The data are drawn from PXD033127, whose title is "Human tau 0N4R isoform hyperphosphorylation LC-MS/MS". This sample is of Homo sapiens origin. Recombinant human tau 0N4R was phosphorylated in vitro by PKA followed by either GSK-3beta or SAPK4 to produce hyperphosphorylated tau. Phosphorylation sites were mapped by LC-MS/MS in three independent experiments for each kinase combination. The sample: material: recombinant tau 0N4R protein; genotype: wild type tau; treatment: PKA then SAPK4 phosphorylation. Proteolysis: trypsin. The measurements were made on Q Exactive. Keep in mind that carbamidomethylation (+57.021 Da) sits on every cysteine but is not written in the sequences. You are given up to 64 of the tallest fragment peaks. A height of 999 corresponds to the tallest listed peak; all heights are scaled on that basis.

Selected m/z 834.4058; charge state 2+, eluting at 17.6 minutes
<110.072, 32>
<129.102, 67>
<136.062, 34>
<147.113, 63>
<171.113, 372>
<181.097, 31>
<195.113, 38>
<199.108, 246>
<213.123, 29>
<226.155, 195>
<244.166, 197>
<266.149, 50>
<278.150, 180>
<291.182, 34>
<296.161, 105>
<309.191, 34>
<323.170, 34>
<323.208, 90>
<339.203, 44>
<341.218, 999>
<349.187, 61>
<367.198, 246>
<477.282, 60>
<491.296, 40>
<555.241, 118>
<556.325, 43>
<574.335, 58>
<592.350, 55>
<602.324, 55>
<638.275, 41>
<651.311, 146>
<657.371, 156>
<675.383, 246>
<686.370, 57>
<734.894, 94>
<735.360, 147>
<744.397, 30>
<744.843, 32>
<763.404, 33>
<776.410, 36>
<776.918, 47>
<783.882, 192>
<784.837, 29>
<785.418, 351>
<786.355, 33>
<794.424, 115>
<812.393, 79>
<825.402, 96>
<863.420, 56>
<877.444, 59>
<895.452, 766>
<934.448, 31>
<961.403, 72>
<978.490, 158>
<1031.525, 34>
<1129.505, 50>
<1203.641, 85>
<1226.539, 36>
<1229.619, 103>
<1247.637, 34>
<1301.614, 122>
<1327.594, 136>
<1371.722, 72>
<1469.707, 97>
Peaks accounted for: y1-H2O at 129.102; y1 at 147.113; a2 at 171.113; b2-H2O at 181.097; int PP at 195.113; b2 at 199.108; y2-H2O at 226.155; y2 at 244.166; int PPA at 266.149; b3-H2O at 278.150; b3 at 296.161; y3-H2O at 323.208; a4 at 339.203; y3 at 341.218; b4-H2O at 349.187; b4 at 367.198; int PPAPK at 491.296; int PPSSGE at 555.241; b6-H2O at 574.335; b6 at 592.350; y12-H3PO4 2+ at 602.324; y12 2+ at 651.311; b7-H3PO4 at 675.383; y14-H3PO4 2+ at 686.370; y15-H3PO4 2+ at 734.894; y14 2+ at 735.360; y15 2+ at 783.882; precursor-H3PO4 2+ at 785.418; precursor-H2O 2+ at 825.402; y9-H2O at 877.444; y9 at 895.452; y10-H3PO4 at 978.490; y12-H3PO4 at 1203.641; b13-H3PO4 at 1229.619; y12 at 1301.614; b13 at 1327.594; y14-H3PO4 at 1371.722; y14 at 1469.707
Suggested sequence: TPPAPKT[Phospho]PPSSGEPPK (0.99)
Formula: C71H115N18O26P
Precursor mass error: +0.2 ppm
Share of listed intensity explained: 83%